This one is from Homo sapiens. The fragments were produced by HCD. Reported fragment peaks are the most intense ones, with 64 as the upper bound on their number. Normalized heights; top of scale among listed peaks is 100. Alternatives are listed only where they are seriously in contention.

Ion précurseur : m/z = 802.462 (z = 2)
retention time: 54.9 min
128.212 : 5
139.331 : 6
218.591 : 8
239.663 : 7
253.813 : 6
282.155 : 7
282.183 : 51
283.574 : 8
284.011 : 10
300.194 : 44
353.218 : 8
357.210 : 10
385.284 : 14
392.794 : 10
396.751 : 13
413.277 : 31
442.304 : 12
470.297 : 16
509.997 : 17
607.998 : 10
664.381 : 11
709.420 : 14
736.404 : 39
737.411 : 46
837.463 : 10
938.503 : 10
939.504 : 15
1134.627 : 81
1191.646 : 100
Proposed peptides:
1) VSLLGPVTTPEHQLL (90%)
Formula: C73H122N18O22
Bond coverage: 7 of 14
Order not fixed by the main ion series: V1-S2, P6-V7, P10-L15
Labelled peaks: 282.18 -> b3-H2O | 300.19 -> b3 | 385.28 -> a4 | 413.28 -> b4 | 442.30 -> a5 | 470.30 -> b5 | 709.42 -> y13++ | 736.40 -> y6 | 837.46 -> y7 | 938.50 -> y8 | 1134.63 -> y10 | 1191.65 -> y11